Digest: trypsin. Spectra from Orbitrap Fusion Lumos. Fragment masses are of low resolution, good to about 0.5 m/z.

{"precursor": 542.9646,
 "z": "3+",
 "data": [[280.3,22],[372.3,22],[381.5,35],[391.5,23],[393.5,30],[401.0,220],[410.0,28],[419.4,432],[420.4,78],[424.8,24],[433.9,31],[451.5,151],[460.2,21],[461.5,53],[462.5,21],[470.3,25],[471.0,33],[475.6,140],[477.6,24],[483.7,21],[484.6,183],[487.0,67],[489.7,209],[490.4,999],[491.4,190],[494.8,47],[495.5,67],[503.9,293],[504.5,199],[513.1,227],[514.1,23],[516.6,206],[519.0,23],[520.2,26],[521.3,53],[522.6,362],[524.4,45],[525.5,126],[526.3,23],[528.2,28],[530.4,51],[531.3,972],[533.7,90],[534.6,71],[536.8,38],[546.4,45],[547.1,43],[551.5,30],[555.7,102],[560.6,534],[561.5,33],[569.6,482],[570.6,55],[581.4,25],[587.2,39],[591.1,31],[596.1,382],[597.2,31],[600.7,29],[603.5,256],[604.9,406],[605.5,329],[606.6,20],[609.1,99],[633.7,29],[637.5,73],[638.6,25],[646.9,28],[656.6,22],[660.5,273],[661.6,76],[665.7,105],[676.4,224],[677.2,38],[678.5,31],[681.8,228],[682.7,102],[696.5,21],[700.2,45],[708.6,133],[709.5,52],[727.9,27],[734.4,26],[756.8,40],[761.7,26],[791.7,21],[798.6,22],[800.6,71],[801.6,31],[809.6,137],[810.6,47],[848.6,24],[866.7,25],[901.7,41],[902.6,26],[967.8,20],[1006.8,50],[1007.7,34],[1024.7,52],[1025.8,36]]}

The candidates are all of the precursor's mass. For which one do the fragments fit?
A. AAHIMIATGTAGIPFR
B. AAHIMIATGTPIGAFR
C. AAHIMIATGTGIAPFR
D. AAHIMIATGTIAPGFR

Choice C, AAHIMIATGTGIAPFR.

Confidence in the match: 99%
Fragment assignments: y4 at 490.4, b12-H2O(2+) at 560.6, b12(2+) at 569.6, y3 at 419.4, b13(2+) at 604.9, b13-H2O(2+) at 596.1, b11-H2O(2+) at 503.9, y6 at 660.5, y5 at 603.5, b11(2+) at 513.1, y8-H2O(2+) at 401.0, y4 isotope at 491.4, b10(2+) at 484.6, y9-H2O(2+) at 451.5, b10-H2O(2+) at 475.6, b8 at 809.6, b7 at 708.6, y13-H2O(2+) at 665.7, y12-H2O(2+) at 609.1, y3 isotope at 420.4, y6 isotope at 661.6, b6 at 637.5, b7 isotope at 709.5, b11 at 1024.7, b8 isotope at 810.6, b5 at 524.4, b11 isotope at 1025.8, b6 isotope at 638.6, b9 at 866.7, b3 at 280.3